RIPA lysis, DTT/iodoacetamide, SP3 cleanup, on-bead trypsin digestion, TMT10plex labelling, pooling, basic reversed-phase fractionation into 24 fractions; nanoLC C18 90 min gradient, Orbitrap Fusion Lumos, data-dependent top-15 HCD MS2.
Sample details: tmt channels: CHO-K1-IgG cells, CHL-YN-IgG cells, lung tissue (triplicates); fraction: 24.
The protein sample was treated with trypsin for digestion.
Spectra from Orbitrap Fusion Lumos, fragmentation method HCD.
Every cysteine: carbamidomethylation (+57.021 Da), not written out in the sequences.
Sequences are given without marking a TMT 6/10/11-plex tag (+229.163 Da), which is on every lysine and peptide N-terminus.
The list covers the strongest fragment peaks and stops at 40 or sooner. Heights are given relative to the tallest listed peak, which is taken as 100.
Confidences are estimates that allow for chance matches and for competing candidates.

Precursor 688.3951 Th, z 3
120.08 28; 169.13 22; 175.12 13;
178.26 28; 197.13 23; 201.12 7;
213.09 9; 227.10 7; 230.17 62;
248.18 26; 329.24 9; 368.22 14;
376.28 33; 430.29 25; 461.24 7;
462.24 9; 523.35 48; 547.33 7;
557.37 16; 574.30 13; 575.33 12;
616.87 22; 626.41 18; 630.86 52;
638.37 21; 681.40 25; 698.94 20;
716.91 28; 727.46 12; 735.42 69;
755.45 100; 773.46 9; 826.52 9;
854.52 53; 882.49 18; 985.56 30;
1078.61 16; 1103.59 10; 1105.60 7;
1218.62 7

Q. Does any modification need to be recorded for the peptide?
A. No, none to report.

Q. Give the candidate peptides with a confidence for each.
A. VTPVEVMPVFPDFK
Chance of being right: 99%

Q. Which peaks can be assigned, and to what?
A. y1 376.28 | y2 523.35 | y3 638.37 | y4 735.42 | y4 2+ 368.22 | y5 882.49 | y7 1078.61 | b1 329.24 | b2 430.29 | b4 626.41 | b5 755.45 | b6 854.52 | b7 985.56 | a5 727.46 | a6 826.52 | int. PV-CO 169.13 | int. PV 197.13 | int. PD 213.09 | imm. F 120.08 | intact tag 230.17